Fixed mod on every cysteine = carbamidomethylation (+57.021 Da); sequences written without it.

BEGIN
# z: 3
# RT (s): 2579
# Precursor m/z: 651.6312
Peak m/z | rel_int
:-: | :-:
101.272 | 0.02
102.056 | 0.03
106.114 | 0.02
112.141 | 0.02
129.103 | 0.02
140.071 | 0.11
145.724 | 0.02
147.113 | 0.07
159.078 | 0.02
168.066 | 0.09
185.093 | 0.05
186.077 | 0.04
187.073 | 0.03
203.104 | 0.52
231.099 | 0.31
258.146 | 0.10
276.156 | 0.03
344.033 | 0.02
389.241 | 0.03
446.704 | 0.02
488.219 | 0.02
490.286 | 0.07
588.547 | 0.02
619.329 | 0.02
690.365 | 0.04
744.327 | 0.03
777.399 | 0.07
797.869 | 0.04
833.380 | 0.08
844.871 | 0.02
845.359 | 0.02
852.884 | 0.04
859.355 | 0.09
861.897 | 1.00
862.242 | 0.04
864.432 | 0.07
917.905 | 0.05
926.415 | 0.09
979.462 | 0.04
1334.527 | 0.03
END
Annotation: y(1) 147.113; y(2) 276.156; y(3) 389.241; y(4) 490.286; y(5) 619.329; y(6) 690.365; y(7) 777.399; y(8) 864.432; y(9) 979.462; y(14)^2 797.869; y(15)^2 833.380; y(16)^2 861.897; y(17)^2 926.415; b(2) 231.099; b(13) 1334.527; y(1)-H2O 129.103; y(2)-H2O 258.146; y(16)-H2O^2 852.884; y(17)-NH3^2 917.905; a(2) 203.104; SA internal 159.078; EG internal 187.073; immonium E 102.056
Proposed peptide: TEGAERTNDDSSAETIEK
Posterior probability: 0.99
Chemical formula: C76H125N23O37
Error: +5.7 ppm
Share of listed intensity explained: 81%
Bonds covered: 13 of 17
Neutral mass: 1951.872 Da

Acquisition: Sample from Homo sapiens. Sample details: material: colorectal tissue, microdissected cells (FFPE); clinical group: adenoma. The peptides come from proteins digested with trypsin. Method used for fragmentation: HCD.